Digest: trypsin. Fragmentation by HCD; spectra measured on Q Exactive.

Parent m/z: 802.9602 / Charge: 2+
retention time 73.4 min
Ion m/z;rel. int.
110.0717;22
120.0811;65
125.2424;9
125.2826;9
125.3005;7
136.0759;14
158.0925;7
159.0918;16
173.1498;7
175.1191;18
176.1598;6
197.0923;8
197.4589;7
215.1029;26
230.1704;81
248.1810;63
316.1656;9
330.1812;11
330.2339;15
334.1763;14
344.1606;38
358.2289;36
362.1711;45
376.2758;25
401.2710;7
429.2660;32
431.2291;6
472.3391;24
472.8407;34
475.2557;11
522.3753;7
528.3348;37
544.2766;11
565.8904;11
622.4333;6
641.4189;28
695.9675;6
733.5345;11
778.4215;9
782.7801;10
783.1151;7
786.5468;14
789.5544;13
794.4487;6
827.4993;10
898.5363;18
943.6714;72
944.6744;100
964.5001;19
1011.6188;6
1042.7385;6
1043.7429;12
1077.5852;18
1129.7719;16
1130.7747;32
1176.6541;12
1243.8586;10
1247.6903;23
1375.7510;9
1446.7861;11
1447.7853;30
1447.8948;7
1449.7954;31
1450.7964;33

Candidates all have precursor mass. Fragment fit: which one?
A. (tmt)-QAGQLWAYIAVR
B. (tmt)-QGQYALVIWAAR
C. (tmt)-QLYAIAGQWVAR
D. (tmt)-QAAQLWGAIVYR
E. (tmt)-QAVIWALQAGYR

Final answer: E, (tmt)-QAVIWALQAGYR.

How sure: almost certain
Fragment matches:
230.1704 intact tag
528.3348 b3
358.2289 b1
429.2660 b2
641.4189 b4
1247.6903 y11
964.5001 y8
175.1191 y1
1077.5852 y9
898.5363 b6
159.0918 imm(W)
330.2339 a1
136.0759 imm(Y)
1176.6541 y10
827.4993 b5
778.4215 y7
401.2710 a2
158.0925 y1-17
1011.6188 b7
794.4487 prec-17^2